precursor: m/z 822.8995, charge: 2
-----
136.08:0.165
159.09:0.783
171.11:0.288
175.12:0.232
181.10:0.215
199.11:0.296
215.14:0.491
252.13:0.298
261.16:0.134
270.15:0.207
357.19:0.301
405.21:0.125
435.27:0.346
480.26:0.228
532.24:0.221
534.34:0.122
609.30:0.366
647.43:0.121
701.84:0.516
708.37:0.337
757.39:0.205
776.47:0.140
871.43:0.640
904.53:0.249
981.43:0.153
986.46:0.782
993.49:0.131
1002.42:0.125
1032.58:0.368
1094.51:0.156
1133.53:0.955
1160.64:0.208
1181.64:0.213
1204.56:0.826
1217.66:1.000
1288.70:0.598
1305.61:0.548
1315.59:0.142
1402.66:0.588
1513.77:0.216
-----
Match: ELPTAFDYVE(cam)FTR, probability 0.30
Fragment matches: 136.08 [imm. Y] | 171.11 [PT-CO internal] | 175.12 [y1] | 181.10 [PT-H2O internal] | 199.11 [PT internal] | 215.14 [a2] | 252.13 [PTA-H2O internal] | 270.15 [PTA internal] | 532.24 [PTAFD internal] | 609.30 [y4] | 701.84 [y11(2+)] | 708.37 [y5] | 871.43 [y6] | 986.46 [y7] | 1133.53 [y8] | 1204.56 [y9] | 1305.61 [y10] | 1402.66 [y11]

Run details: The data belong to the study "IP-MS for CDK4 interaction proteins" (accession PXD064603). This sample is of Homo sapiens origin. Conditions of this sample: strain: HEK-293T; material: cells; genotype: Flag empty vector; treatment: anti-Flag immunoprecipitation; time: 48 h after transfection; extract: Flag M2-agarose pull-down, SDS-PAGE. The peptides result from digestion with trypsin. Instrument: Orbitrap Fusion Lumos; fragmentation: HCD.